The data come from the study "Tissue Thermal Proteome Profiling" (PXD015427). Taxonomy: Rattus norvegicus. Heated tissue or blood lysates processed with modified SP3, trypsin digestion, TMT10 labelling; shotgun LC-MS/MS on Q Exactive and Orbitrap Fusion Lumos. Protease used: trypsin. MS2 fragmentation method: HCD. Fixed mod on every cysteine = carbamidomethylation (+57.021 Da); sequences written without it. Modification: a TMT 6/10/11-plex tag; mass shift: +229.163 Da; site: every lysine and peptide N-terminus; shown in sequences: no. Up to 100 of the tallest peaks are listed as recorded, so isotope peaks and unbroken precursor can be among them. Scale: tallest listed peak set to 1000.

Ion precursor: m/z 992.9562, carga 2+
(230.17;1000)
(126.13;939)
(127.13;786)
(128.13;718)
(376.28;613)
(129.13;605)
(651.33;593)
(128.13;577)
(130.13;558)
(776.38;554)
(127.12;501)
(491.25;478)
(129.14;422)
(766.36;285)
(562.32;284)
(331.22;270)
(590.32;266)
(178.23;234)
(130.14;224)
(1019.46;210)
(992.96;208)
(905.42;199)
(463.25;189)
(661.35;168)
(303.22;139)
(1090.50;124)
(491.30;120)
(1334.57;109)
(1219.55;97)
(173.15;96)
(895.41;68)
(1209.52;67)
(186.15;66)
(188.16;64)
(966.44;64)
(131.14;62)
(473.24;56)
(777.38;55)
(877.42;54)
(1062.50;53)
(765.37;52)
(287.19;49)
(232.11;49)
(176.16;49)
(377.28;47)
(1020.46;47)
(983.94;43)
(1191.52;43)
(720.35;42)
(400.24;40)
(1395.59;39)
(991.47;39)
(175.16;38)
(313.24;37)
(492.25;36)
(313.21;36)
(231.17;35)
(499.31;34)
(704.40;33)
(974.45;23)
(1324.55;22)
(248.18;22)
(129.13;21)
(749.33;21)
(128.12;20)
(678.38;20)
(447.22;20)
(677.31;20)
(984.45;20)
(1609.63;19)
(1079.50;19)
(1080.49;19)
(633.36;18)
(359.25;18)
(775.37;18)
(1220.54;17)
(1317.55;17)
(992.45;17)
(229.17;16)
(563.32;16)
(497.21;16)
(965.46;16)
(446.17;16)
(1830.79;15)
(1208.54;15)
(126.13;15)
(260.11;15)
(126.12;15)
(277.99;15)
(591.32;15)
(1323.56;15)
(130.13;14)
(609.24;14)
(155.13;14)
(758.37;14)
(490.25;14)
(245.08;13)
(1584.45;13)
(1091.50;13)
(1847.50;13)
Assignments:
126.12,reporter ion
126.13,reporter ion
126.13,reporter ion
127.12,reporter ion
127.13,reporter ion
128.12,reporter ion
128.13,reporter ion
128.13,reporter ion
129.13,reporter ion
129.13,reporter ion
129.14,reporter ion
130.13,reporter ion
130.13,reporter ion
130.14,reporter ion
131.14,reporter ion
230.17,tag ion
231.17,tag ion+i
232.11,internal CV-28
245.08,internal DE
260.11,internal CV
303.22,a1
331.22,b1
359.25,y1-17
376.28,y1
377.28,y1+i
446.17,internal CVAD
463.25,a2
473.24,b2-18
491.25,b2
491.30,y2
492.25,b2+i
562.32,a3
563.32,a3+i
590.32,b3
591.32,b3+i
633.36,a4
651.33,y3
661.35,b4
749.33,y4-17
758.37,b5-18
766.36,y4
776.38,b5
777.38,b5+i
895.41,y5
905.42,b6
966.44,y6
983.94,prec-18^2
984.45,prec-18^2+i
991.47,a7
992.96,prec^2
1019.46,b7
1020.46,b7+i
1080.49,y7
1090.50,b8
1091.50,b8+i
1191.52,y8-18
1209.52,y8
1219.55,b9
1317.55,b10-17
1324.55,y9
1334.57,b10
1395.59,y10
1609.63,b12
Best hit: TCVADENAEN(deam)CDK (firm, 99%)
Modifications: deamidation on N10; Elemental formula: C73[13C]8H131N19[15N]2O32S2; Mass error: +3.0 ppm; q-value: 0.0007; Observed mass: 1983.898 Da; Stretches of unproven order: none